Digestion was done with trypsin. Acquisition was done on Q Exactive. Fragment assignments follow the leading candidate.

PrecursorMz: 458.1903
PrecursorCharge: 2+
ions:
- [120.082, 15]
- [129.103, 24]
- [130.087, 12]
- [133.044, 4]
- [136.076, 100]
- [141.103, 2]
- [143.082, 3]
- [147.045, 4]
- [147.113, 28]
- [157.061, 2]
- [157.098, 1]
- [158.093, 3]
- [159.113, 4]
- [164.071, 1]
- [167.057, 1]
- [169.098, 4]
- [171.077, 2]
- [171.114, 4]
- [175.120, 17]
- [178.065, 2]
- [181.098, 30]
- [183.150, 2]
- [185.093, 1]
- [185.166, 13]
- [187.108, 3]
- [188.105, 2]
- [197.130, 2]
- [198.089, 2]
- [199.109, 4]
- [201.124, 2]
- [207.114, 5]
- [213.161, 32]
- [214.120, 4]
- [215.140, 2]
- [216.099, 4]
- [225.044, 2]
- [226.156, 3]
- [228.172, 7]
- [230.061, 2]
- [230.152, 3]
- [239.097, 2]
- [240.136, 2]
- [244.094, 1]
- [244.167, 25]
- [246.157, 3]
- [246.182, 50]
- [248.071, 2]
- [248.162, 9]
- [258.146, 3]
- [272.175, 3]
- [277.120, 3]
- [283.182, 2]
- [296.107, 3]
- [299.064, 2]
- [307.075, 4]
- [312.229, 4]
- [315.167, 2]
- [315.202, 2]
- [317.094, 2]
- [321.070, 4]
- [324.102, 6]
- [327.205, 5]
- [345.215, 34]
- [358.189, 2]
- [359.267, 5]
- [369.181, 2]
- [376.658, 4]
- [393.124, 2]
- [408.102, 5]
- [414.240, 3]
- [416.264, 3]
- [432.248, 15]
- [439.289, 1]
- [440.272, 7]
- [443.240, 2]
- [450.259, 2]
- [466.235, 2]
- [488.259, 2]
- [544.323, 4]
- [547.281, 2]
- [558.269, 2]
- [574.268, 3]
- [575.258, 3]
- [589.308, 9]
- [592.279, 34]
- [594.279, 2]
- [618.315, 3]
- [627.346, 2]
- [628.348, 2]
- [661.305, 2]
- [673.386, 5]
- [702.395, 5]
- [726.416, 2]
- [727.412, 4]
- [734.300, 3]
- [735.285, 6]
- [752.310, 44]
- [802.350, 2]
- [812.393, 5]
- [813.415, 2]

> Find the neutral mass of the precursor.
From (m/z − 1.00728) × 2 we get 914.366 Da.

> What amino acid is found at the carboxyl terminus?
It is lysine (K).

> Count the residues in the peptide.
A total of 7 residues.

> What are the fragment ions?
| m/z | ion |
|---|---|
| 147.113 | y1 |
| 248.162 | y2 |
| 345.215 | y3 |
| 432.248 | y4 |
| 592.279 | y5 |
| 752.310 | y6 |
| 376.658 | y6(2+) |
| 324.102 | b2 |
| 129.103 | y1-H2O |
| 130.087 | y1-NH3 |
| 230.152 | y2-H2O |
| 327.205 | y3-H2O |
| 414.240 | y4-H2O |
| 574.268 | y5-H2O |
| 575.258 | y5-NH3 |
| 734.300 | y6-H2O |
| 735.285 | y6-NH3 |
| 296.107 | a2 |
| 157.098 | SP-CO internal |
| 171.114 | PT-CO internal |
| 181.098 | PT-H2O internal |
| 185.093 | SP internal |
| 199.109 | PT internal |
| 230.061 | C[+57.0215]S-H2O internal |
| 248.071 | C[+57.0215]S internal |
| 321.070 | C[+57.0215]C[+57.0215] internal |
| 408.102 | C[+57.0215]C[+57.0215]S internal |
| 133.044 | imm C(cam) |
| 136.076 | imm Y |

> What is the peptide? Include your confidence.
YC[+57.0215]C[+57.0215]SPTK
Posterior probability: 99%
Other candidates: none close

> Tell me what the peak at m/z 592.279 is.
m/z: 592.279 | Ion: y5 | Description: the last 5 residues (CSPTK), charge 1+

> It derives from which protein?
Polypyrimidine tract-binding protein homolog 3 (At1g43190, Q6ICX4), residues 349 to 355 (not unique: other genes encoding it, 4).

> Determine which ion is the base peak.
m/z 136.076, ion imm Y, the immonium ion of tyrosine.

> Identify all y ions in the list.
y1, y2, y3, y4, y5 and y6.